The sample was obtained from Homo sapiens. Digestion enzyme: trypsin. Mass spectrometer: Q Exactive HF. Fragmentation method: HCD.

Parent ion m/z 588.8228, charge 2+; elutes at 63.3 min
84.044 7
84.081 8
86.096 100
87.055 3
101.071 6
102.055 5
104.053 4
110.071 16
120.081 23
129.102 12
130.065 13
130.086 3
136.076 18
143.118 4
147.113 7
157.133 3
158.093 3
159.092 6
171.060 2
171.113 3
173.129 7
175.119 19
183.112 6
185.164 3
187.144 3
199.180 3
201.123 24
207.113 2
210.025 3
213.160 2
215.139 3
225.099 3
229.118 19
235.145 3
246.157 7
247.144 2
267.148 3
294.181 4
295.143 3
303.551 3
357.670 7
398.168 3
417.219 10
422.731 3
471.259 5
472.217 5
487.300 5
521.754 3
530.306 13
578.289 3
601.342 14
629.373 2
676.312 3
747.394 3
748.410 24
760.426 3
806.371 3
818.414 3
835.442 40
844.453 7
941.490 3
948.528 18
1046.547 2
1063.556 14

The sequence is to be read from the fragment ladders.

With a charge of 2+, the precursor at m/z 588.8228 amounts to 1175.631 Da as a neutral molecule.

y ladder as read from the C-terminus, with water plus a proton (19.018) as the base:
y1 175.119: +156.101 = R
y2 246.157: +71.038 = A
y4 487.300: +241.143 = maybe L/I + Q; order not shown
y5 601.342: +114.042 = N
y6 748.410: +147.068 = F
y7 835.442: +87.032 = S
y8 948.528: +113.086 = L/I
y9 1063.556: +115.028 = D
Gap from the last y ion to MH+: 113.08 = L/I

That gives LDLSFN[gap 241.143]AR; these steps do not settle the rest. L is written for L/I.

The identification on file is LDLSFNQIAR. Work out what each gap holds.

241.143 Da is QI, whose residues add up to 241.143.
Peptide mass: 1175.630 Da (calculated).

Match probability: 99%
Fragment annotation: 86.096 is imm L/I, 835.442 is y7, 748.410 is y6, 201.123 is a2, 120.081 is imm F, 229.118 is b2, 175.119 is y1, 948.528 is y8, 601.342 is y5, 1063.556 is y9, 84.044 is imm Q-NH3, 246.157 is y2, 101.071 is imm Q, 487.300 is y4, 158.093 is y1-NH3, 87.055 is imm N